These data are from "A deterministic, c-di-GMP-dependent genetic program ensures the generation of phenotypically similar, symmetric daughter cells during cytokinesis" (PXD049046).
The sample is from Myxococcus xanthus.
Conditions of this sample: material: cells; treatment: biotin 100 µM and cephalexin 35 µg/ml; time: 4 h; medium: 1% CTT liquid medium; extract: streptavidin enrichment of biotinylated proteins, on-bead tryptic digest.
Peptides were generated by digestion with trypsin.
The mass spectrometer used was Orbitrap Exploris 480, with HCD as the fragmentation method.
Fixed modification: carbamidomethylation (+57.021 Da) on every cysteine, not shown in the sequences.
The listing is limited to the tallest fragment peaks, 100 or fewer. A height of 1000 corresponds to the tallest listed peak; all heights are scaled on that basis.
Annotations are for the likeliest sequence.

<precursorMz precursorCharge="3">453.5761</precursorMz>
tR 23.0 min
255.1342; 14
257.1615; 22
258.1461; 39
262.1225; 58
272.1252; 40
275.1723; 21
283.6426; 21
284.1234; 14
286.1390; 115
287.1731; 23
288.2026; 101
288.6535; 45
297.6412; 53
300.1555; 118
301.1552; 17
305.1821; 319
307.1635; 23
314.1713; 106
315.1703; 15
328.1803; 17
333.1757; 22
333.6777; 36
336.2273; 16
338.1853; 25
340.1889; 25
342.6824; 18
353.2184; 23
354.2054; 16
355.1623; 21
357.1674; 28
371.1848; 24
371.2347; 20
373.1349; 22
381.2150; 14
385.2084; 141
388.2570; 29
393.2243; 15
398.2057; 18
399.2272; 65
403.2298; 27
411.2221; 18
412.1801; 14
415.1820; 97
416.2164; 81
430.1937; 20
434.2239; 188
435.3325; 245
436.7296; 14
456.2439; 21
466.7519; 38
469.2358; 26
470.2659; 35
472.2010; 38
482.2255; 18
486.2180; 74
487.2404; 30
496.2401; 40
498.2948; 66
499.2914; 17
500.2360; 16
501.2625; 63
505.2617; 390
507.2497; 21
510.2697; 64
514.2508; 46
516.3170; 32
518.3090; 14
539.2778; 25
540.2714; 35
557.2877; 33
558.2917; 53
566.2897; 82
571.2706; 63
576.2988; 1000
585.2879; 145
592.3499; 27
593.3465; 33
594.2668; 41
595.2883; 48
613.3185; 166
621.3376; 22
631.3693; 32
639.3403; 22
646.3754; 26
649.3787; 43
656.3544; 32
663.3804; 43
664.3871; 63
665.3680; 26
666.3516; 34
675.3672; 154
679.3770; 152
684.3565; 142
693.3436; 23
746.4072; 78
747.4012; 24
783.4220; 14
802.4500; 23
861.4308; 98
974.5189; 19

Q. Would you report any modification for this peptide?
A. Negative.

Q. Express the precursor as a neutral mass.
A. In daltons, 1357.706, from (m/z − 1.00728) × 3.

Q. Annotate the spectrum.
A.
int. AAE: 272.1252
int. VDA: 286.1390
y3-H2O: 287.1731
y6++: 288.6535
int. DAL: 300.1555
y3: 305.1821
b3: 314.1713
y7++: 338.1853
b4: 385.2084
int. VDAL: 399.2272
int. DALD: 415.1820
y4-H2O: 416.2164
y4: 434.2239
b5: 498.2948
y5: 505.2617
y6-H2O: 558.2917
y6: 576.2988
b6: 613.3185
b7-H2O: 666.3516
y7: 675.3672
b7: 684.3565
y8: 746.4072
b8: 783.4220
y9: 861.4308
y10: 974.5189

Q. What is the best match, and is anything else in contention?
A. VVDALDAVAAETGK
Reliability: 99%
Apparently also in the isolation window: RDHGGAVFIDLR [z=3] - y2 288.2026, y3 403.2298, y4 516.3170, y5 663.3804, b7 693.3436